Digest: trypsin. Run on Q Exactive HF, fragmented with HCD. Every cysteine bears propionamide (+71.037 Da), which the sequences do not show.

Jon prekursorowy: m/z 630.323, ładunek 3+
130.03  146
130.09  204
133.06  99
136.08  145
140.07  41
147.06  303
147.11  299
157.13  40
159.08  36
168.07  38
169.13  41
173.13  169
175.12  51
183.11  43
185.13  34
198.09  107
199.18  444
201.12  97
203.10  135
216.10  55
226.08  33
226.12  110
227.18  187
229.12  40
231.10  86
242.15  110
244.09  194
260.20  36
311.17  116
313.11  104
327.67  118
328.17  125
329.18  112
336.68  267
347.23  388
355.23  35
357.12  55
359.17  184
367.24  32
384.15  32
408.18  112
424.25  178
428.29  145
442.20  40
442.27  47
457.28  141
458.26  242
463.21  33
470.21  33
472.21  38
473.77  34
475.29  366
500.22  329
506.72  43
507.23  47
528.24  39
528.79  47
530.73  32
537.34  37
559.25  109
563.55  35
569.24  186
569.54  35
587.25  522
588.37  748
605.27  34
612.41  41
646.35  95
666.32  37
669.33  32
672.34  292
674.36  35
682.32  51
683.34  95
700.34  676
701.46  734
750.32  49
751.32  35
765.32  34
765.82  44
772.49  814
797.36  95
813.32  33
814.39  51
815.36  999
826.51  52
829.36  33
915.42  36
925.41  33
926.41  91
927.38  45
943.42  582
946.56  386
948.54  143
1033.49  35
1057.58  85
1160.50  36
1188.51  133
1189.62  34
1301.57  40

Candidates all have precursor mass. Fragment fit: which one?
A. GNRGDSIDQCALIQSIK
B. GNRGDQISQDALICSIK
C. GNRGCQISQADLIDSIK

A, that is, GNRGDSIDQCALIQSIK. Count of matched b and y ions: 18 for A, 5 for B and 5 for C.

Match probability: 99%
What each peak is:
y1-NH3	130.09
y1	147.11
int. AL-CO	157.13
int. SI-CO	173.13
int. SI-H2O	183.11
int. AL	185.13
int. QS-H2O	198.09
int. LI-CO	199.18
int. SI	201.12
int. QS	216.10
int. LI	227.18
int. ID	229.12
int. IQ	242.15
int. DQ	244.09
y2	260.20
int. IQS-H2O	311.17
b3	328.17
int. IQS	329.18
y3	347.23
int. LIQ	355.23
int. CAL	359.17
b8^2	408.18
int. LIQS	442.27
y4-H2O	457.28
y4-NH3	458.26
b9-H2O^2	463.21
b9^2	472.21
y8^2	473.77
y4	475.29
b5	500.22
y9-H2O^2	528.79
b6-H2O	569.24
b6	587.25
y5	588.37
a7	672.34
b7-H2O	682.32
b7	700.34
y6	701.46
y7	772.49
b8-H2O	797.36
b8	815.36
a9	915.42
b9-H2O	925.41
b9-NH3	926.41
b9	943.42
y9-NH3	1057.58
a11	1160.50
b11	1188.51
y10	1189.62